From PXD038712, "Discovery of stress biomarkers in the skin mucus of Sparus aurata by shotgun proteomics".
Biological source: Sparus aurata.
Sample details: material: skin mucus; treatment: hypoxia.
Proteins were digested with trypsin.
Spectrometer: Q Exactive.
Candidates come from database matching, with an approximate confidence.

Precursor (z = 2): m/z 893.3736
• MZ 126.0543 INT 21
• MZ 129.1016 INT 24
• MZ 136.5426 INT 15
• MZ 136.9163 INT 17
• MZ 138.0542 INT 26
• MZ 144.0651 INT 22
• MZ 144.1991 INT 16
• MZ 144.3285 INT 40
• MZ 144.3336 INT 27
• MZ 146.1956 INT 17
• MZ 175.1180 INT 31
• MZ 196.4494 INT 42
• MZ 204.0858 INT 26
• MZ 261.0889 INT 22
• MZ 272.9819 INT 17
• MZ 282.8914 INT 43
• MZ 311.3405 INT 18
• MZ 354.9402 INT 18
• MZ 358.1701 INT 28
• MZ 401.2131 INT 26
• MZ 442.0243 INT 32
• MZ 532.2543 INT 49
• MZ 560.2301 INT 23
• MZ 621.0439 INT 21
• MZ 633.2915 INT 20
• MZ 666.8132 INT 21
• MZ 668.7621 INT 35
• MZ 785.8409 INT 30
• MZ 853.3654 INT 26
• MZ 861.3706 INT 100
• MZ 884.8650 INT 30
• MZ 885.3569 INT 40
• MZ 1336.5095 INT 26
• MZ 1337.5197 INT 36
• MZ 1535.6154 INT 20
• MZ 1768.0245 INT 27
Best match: KNDSDNSGTM[Oxidation]STPEMR, probability 0.90
PTMs: oxidation on M10
Mass error: +1.2 ppm
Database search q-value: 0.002
Residues whose order the peaks leave open: K1-D3, S4-D5, N6-S11, P13-M15
Peak labels:
m/z 861.37: precursor-CH4SO(2+)
m/z 532.25: y4
m/z 175.12: y1
m/z 884.87: precursor-NH3(2+)
m/z 358.17: b3
m/z 560.23: b5
m/z 633.29: y5